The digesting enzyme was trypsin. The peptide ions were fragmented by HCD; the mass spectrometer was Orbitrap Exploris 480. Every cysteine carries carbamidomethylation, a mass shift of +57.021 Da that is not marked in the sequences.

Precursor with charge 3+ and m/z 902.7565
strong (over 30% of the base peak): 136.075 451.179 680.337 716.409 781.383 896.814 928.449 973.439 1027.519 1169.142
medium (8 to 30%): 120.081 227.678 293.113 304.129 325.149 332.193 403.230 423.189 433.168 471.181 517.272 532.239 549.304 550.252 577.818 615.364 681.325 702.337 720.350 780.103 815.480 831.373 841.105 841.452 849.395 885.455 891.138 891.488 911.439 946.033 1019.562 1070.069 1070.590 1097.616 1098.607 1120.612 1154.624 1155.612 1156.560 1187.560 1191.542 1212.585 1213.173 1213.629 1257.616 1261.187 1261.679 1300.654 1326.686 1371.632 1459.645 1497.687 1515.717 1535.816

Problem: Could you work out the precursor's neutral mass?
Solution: 2705.248 Da, calculated as (m/z − 1.00728) × 3.

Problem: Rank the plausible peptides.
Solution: {"GTYEVGLEDNIGSNTEVFTYNAANK": 0.99}

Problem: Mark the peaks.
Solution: y8 = 928.449 | y7 = 781.383 | y9 = 1027.519 | Imm-Y = 136.075 | b4 = 451.179 | y6 = 680.337 | int(YE) = 293.113 | y10 = 1156.560 | b3-H2O = 304.129 | y5 = 517.272 | y14 = 1515.717 | b5 = 550.252 | b7 = 720.350 | Imm-F = 120.081 | b11 = 1191.542 | b5-H2O = 532.239 | y14-H2O = 1497.687 | y8-NH3 = 911.439 | b7-H2O = 702.337 | y3 = 332.193 | y4 = 403.230 | b4-H2O = 433.168 | b8 = 849.395 | a4 = 423.189 | y12 = 1371.632 | b8-H2O = 831.373 | y11 = 1257.616

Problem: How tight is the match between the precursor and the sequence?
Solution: The deviation from the calculated m/z of 902.7558 is +0.7 ppm.

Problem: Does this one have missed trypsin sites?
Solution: Count: 0.